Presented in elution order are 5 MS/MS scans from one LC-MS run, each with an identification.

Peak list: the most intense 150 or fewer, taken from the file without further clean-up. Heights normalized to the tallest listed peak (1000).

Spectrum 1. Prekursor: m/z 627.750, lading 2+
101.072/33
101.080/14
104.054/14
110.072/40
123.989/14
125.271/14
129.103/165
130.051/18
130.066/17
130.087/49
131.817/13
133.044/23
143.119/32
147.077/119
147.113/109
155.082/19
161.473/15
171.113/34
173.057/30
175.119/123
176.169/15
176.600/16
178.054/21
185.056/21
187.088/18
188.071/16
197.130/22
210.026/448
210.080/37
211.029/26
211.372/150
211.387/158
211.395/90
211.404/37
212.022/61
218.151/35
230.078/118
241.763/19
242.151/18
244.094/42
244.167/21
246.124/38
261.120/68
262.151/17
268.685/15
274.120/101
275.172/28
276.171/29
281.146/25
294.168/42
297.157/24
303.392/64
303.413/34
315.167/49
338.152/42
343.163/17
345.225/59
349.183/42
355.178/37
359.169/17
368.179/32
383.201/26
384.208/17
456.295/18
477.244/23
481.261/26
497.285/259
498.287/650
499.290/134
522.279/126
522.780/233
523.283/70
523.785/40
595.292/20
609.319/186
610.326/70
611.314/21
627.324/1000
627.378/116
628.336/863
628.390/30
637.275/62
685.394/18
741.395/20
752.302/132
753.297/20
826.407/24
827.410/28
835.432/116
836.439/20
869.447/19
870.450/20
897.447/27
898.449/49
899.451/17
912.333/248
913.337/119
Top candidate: N[Deamidated]GGIC[Carbamidomethyl]DC[Carbamidomethyl]QSSR - 98%
Marked peaks:
175.119 → y1
262.151 → y2
349.183 → y3
477.244 → y4
637.275 → y5
752.302 → y6
912.333 → y7
173.057 → b2
230.078 → b3
343.163 → b4
315.167 → a4
101.072 → Q immonium
133.044 → C(cam) immonium
913.337 → y7 M+1

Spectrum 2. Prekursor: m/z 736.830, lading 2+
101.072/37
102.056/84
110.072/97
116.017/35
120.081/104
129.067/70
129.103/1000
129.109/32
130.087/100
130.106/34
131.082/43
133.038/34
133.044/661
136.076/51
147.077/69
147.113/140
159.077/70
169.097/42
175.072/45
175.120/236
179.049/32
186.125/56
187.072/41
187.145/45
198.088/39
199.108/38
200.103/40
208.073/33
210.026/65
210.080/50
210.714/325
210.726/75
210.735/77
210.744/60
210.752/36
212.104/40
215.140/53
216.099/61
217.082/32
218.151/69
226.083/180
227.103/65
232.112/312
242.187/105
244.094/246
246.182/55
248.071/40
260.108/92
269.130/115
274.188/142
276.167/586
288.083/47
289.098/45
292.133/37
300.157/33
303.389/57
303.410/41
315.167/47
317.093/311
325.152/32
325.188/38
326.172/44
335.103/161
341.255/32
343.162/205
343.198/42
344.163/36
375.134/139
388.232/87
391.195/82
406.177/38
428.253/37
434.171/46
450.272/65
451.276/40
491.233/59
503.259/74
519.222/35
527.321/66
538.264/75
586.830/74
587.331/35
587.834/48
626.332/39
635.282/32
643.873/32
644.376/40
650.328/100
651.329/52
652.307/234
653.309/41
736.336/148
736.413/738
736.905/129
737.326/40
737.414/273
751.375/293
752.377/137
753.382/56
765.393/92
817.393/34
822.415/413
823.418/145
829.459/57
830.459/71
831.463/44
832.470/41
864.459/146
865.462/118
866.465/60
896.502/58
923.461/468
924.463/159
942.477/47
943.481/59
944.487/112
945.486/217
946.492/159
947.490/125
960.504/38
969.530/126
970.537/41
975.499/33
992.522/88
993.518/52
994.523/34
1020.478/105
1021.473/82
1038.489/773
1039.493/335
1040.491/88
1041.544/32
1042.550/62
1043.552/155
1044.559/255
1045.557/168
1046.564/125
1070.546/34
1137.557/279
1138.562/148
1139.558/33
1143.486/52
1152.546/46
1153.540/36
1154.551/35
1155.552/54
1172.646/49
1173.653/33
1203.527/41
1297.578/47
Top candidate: SSC[Carbamidomethyl]VDTGINFDTR via the M+1 peak - 99%
Marked peaks:
175.120 → y1
276.167 → y2
391.195 → y3
538.264 → y4
652.307 → y5
765.393 → y6
822.415 → y7
923.461 → y8
1038.489 → y9
1137.557 → y10
1297.578 → y11
175.072 → b2
335.103 → b3
434.171 → b4
635.282 → y5-NH3
1020.478 → y9-H2O
317.093 → b3-H2O
147.077 → a2
406.177 → a4
736.336 → prec²⁺
375.134 → int. C[Carbamidomethyl]VD
120.081 → F immonium
133.044 → C(cam) immonium
653.309 → y5 M+1
823.418 → y7 M+1
924.463 → y8 M+1
1021.473 → y9-H2O M+1
1039.493 → y9 M+1
1040.491 → y9 M+2
1138.562 → y10 M+1
1139.558 → y10 M+2

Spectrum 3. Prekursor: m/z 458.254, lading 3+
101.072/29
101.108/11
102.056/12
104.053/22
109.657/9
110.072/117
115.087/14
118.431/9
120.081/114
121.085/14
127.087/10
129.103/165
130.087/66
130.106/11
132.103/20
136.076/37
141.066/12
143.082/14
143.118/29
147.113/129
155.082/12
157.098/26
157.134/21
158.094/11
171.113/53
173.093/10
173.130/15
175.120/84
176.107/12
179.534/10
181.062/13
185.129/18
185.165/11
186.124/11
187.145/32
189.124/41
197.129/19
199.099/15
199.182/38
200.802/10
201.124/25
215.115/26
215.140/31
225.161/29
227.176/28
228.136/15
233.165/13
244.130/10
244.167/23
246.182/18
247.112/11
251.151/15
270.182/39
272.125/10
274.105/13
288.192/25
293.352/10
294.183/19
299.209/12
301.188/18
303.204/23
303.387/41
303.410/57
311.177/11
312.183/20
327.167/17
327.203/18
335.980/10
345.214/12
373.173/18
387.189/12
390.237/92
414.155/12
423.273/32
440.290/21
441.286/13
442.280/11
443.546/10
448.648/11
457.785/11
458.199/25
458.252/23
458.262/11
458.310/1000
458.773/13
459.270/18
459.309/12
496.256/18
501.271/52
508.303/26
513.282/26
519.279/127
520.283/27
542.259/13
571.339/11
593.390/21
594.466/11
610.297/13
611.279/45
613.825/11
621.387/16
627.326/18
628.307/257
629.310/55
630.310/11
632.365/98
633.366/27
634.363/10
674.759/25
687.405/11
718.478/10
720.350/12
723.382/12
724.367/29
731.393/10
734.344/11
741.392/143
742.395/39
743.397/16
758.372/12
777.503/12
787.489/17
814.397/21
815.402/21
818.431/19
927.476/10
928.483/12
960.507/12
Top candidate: QRIN[Deamidated]DLIESGVK - 95%
Marked peaks:
147.113 → y1
246.182 → y2
303.204 → y3
390.237 → y4
519.279 → y5
632.365 → y6
513.282 → b4
628.307 → b5
741.392 → b6
613.825 → b11²⁺
129.103 → y1-H2O
130.087 → y1-NH3
501.271 → y5-H2O
496.256 → b4-NH3
610.297 → b5-H2O
611.279 → b5-NH3
723.382 → b6-H2O
724.367 → b6-NH3
101.072 → a1
458.252 → prec³⁺
244.130 → int. SGV
274.105 → int. ESG
373.173 → int. ESGV
387.189 → int. IESG
101.108 → K immonium
102.056 → E immonium
130.106 → y1-H2O M+1
520.283 → y5 M+1
629.310 → b5 M+1
630.310 → b5 M+2
633.366 → y6 M+1
742.395 → b6 M+1
743.397 → b6 M+2

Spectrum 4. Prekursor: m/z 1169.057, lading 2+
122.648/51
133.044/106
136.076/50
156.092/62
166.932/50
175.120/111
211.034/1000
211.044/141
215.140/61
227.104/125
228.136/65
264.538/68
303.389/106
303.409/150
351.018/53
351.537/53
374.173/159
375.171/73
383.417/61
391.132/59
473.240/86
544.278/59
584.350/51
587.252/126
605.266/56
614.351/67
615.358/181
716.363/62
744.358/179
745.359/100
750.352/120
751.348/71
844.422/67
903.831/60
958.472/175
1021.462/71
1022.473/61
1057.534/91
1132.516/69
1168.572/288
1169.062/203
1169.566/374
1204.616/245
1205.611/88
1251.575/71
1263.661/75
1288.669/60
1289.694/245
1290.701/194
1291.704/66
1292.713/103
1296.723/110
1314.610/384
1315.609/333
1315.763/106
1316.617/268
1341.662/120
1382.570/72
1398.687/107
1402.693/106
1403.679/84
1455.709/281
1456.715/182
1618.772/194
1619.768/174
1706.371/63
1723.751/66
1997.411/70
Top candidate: TLC[Carbamidomethyl]TEIYGGHFVNNDNNLVR via the M+1 peak - 90%
Marked peaks:
175.120 → y1
615.358 → y5
844.422 → y7
958.472 → y8
1057.534 → y9
1204.616 → y10
1341.662 → y11
1398.687 → y12
1455.709 → y13
1618.772 → y14
215.140 → b2
375.171 → b3
605.266 → b5
1132.516 → b10
587.252 → b5-H2O
391.132 → int. C[Carbamidomethyl]TE
133.044 → C(cam) immonium
136.076 → Y immonium
1205.611 → y10 M+1
1456.715 → y13 M+1
1619.768 → y14 M+1

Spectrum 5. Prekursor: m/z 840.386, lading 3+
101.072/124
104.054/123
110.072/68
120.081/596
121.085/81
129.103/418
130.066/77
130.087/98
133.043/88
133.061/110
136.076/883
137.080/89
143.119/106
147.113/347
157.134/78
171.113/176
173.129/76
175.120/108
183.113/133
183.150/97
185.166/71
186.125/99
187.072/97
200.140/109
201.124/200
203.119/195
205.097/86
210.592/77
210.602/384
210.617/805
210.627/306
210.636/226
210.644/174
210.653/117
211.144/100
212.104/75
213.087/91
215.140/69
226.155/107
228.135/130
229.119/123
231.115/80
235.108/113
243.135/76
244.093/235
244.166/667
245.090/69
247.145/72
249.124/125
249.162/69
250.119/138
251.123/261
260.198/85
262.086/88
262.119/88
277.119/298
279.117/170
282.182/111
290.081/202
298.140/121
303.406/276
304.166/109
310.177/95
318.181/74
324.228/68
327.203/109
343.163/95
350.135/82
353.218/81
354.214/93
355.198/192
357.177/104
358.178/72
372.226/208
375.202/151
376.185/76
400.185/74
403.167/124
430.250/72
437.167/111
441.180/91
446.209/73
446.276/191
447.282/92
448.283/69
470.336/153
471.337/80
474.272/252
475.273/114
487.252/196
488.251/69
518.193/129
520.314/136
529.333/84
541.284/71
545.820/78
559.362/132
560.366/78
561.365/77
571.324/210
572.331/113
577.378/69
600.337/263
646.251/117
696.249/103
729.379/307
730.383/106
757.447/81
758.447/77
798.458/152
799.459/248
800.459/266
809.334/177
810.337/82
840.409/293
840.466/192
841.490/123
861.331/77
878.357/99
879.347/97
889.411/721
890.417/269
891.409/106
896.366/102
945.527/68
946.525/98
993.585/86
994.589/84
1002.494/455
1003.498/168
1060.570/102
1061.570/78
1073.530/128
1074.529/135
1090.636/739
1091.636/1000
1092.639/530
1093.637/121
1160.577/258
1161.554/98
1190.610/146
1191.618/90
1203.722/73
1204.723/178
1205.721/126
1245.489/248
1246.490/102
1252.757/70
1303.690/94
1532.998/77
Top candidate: FMMGDNISYADLSAIC[Carbamidomethyl]EIDQPK via the M+1 peak - 99%
Marked peaks:
147.113 → y1
244.166 → y2
372.226 → y3
487.252 → y4
600.337 → y5
729.379 → y6
889.411 → y7
1002.494 → y8
1073.530 → y9
279.117 → b2
696.249 → b6
809.334 → b7
896.366 → b8
1245.489 → b11
129.103 → y1-H2O
130.087 → y1-NH3
226.155 → y2-H2O
354.214 → y3-H2O
355.198 → y3-NH3
878.357 → b8-H2O
879.347 → b8-NH3
251.123 → a2
343.163 → int. DNI
350.135 → int. YAD
357.177 → int. IDQ
400.185 → int. GDNI
403.167 → int. IC[Carbamidomethyl]E
437.167 → int. SYAD
518.193 → int. C[Carbamidomethyl]EID
101.072 → Q immonium
104.054 → M immonium
120.081 → F immonium
133.043 → C(cam) immonium
136.076 → Y immonium
121.085 → F immonium M+1
137.080 → Y immonium M+1
488.251 → y4 M+1
730.383 → y6 M+1
810.337 → b7 M+1
890.417 → y7 M+1
1003.498 → y8 M+1
1074.529 → y9 M+1
1246.490 → b11 M+1

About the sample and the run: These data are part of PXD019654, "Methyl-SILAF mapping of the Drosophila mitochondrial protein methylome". Sample source (organism): Drosophila melanogaster. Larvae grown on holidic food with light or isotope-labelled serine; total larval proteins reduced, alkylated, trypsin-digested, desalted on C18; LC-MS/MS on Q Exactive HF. The peptides come from proteins digested with trypsin. Method used for fragmentation: HCD.